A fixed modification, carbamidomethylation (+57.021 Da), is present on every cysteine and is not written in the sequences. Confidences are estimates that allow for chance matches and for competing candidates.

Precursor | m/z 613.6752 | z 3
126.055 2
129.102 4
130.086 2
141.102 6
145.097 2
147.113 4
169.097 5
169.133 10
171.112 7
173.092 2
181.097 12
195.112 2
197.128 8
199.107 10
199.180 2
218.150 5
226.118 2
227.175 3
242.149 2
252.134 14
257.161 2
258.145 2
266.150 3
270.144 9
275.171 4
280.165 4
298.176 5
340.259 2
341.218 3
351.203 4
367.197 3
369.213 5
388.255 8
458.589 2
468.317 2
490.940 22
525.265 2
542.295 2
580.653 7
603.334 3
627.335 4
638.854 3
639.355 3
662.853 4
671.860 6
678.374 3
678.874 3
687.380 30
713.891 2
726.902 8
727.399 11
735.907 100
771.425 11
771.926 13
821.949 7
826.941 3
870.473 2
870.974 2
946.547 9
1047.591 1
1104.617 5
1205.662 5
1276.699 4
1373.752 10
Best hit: VPTAPPATGTPSRFLQAK (confidence 0.99)
Elemental formula: C83H135N23O24
Calculated mass: 1838.0050 Da
Bonds covered: 12 of 17
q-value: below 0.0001
Protein match: Kinesin-like protein KIF20B isoform X1 (LOC113499871, A0A7E5W7P1)
Protein positions: 554-571
Order not fixed by the main ion series: P11-Q16
Interpreted peaks: 147.113 (y1+), 218.150 (y2+), 946.547 (y8+), 1047.591 (y9+), 1104.617 (y10+), 1205.662 (y11+), 603.334 (y11++), 1276.699 (y12+), 638.854 (y12++), 1373.752 (y13+), 687.380 (y13++), 735.907 (y14++), 771.425 (y15++), 821.949 (y16++), 870.473 (y17++), 580.653 (y17+++), 197.128 (b2+), 298.176 (b3+), 369.213 (b4+), 129.102 (y1-H2O+), 130.086 (y1-NH3+), 678.374 (y13-H2O++), 726.902 (y14-H2O++), 727.399 (y14-NH3++), 280.165 (b3-H2O+), 351.203 (b4-H2O+), 169.133 (a2+), 341.218 (a4+), 141.102 (int. AP-CO), 145.097 (int. TA-CO), 169.097 (int. AP), 171.112 (int. PT-CO), 173.092 (int. TA), 181.097 (int. PT-H2O), 195.112 (int. PP), 199.107 (int. PT), 242.149 (int. LQ), 252.134 (int. PTA-H2O), 266.150 (int. APP), 270.144 (int. PTA), 367.197 (int. PTAP), 525.265 (int. PPATGT), 639.355 (y12++ isotope), 678.874 (y13-H2O++ isotope), 771.926 (y15++ isotope), 870.974 (y17++ isotope)

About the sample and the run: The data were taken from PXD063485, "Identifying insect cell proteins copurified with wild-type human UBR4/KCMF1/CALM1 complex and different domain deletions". The sample originates from Trichoplusia ni. Sample details: strain: High Five cells; material: purified recombinant human UBR4/KCMF1/CALM1 complex with copurified insect proteins; extract: HisTrap affinity and size-exclusion purification. The digestion used trypsin. Instrument = Orbitrap Exploris 480; fragmentation = HCD.